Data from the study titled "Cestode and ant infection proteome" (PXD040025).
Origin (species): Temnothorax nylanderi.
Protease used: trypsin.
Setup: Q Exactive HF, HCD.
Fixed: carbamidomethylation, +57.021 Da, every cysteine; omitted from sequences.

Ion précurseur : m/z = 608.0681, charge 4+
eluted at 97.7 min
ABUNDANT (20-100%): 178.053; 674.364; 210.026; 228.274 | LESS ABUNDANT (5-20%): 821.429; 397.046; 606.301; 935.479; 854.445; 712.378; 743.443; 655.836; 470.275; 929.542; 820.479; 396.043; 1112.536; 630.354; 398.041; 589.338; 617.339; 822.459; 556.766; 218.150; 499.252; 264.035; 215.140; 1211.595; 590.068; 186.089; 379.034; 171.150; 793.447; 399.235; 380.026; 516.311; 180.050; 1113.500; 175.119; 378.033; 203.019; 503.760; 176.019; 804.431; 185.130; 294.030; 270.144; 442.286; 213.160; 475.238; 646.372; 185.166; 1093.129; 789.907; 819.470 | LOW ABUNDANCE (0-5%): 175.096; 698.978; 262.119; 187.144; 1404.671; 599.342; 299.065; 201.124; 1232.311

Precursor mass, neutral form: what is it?
A neutral mass of 2428.243 Da follows from (m/z − 1.00728) × 4.

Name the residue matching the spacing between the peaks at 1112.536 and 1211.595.
Gap of 99.059 observed, consistent with residue mass 99.068 for valine (V).

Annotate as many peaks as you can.
y2 +AK 218.150 | y9++ 499.252 | y10 +D 1112.536 | y10++ 556.766 | y11 +V 1211.595 | y11++ 606.301 | y12++ +V 655.836 | y13++ +L 712.378 | b3 +RLE 399.235 | b4 +A 470.275 | b5 +F 617.339 | b6 +G 674.364 | b7 +F 821.429 | b8 +N 935.479 | b9++ +A 503.760 | y2-NH3 201.124 | a6 646.372

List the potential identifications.
RLEAFGFNALVVDGHDVEELAK (almost certain)

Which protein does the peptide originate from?
transketolase (LOC112468349, A0A6J1REP7, Temnothorax curvispinosus), residues 205 to 226 (shared; other genes: 1).

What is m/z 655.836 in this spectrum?
m/z 655.836, ion y12++, the last 12 residues (VVDGHDVEELAK), charge 2+.

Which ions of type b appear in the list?
b3, b4, b5, b6, b7, b8 and b9.

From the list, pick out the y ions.
y2, y9, y10, y11, y12 and y13.